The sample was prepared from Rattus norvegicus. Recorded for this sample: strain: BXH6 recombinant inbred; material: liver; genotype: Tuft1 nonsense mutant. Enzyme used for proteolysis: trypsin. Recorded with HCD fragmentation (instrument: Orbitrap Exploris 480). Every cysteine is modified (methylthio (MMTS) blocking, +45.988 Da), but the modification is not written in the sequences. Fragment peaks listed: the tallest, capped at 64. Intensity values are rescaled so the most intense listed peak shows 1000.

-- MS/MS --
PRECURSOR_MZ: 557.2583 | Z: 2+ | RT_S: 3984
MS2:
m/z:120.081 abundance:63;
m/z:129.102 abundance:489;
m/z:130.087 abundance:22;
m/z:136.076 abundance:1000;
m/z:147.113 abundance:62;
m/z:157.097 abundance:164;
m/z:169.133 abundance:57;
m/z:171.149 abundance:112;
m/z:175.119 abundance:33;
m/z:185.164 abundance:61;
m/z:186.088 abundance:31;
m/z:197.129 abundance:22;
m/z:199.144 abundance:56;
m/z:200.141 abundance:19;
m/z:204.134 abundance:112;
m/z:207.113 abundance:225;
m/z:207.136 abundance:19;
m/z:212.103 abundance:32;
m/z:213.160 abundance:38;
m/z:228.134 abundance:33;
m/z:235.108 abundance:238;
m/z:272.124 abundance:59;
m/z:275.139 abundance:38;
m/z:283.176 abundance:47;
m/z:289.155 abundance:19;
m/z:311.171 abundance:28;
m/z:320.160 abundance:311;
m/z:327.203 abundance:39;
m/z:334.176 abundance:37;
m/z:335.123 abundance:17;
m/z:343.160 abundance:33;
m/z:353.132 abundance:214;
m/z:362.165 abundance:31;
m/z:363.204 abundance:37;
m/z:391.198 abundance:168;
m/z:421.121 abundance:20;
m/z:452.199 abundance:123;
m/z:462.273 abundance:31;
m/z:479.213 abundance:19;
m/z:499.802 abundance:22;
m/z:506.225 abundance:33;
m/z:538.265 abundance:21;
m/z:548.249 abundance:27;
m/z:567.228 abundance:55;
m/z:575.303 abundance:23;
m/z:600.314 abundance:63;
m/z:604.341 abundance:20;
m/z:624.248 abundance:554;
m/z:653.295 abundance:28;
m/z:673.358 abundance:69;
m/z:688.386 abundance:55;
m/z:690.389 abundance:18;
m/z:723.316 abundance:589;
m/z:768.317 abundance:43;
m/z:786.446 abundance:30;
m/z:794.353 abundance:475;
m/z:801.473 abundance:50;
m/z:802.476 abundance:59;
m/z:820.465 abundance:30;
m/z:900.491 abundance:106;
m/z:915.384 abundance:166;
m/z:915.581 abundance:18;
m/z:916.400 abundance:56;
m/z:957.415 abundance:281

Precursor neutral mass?
First m/z − 1.00728, then × 2: 1112.502 Da.

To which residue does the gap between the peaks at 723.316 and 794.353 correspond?
That is a gap of 71.037, so it matches alanine (A) (residue mass 71.037).

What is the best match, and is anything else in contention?
* GVYAVGDVCGK 99%

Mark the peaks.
{"y1": 147.113, "y2": 204.134, "y3": 353.132, "y4": 452.199, "y5": 567.228, "y6": 624.248, "y7": 723.316, "y7++": 362.165, "y8": 794.353, "y9": 957.415, "y9++": 479.213, "b2": 157.097, "b3": 320.160, "b4": 391.198, "y1-NH3": 130.087, "y3-H2O": 335.123, "a2": 129.102, "a4": 363.204, "p-H2O++": 548.249, "YA-CO internal": 207.113, "AVG internal": 228.134, "YA internal": 235.108, "VGD internal": 272.124, "VYA internal": 334.176, "AVGD internal": 343.160, "GDVC internal": 421.121, "Imm-Y": 136.076}

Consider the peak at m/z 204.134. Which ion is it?
Identity of m/z 204.134: y2 - the last 2 residues (GK), charge 1+.

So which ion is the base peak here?
m/z 136.076 is assigned as Imm-Y, that is, the immonium ion of tyrosine.

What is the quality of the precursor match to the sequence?
Calculated m/z: 557.2570; error: +2.3 ppm.